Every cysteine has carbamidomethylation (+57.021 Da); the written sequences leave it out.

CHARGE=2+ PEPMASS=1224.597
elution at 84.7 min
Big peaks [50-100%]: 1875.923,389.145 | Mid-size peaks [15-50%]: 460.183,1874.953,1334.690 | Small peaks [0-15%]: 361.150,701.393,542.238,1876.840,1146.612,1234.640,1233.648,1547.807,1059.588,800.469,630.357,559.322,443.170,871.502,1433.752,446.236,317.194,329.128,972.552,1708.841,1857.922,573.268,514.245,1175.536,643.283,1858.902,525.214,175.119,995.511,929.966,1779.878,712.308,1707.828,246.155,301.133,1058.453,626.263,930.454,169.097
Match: AN[Ammonia-loss]GYAIPACNVTSSSTAVAALEAAR (70%)
Ion assignments: 1875.92 -> y19; 389.15 -> b4; 460.18 -> b5; 1334.69 -> y14; 361.15 -> a4; 701.39 -> y7; 542.24 -> PACNV internal; 1146.61 -> y12; 1233.65 -> y13; 1547.81 -> y16; 1059.59 -> y11; 800.47 -> y8; 630.36 -> y6; 559.32 -> y5; 443.17 -> PACN internal; 871.50 -> y9; 1433.75 -> y15; 446.24 -> y4; 317.19 -> y3; 329.13 -> PAC internal; 972.55 -> y10; 1857.92 -> y19-H2O; 573.27 -> b6; 643.28 -> PACNVT internal; 1858.90 -> y19-NH3; 175.12 -> y1; 1707.83 -> y17; 246.16 -> y2; 169.10 -> PA internal

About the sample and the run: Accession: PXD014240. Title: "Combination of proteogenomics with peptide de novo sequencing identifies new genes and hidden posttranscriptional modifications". The sample was taken from Sordaria macrospora. The sample: strain: R19027 (wild type); genotype: wild type; genome: PRJNA391581; material: mycelium; time: 7 days; medium: BMM liquid medium; method: trypsin digestion, pH 8. The digesting enzyme was trypsin.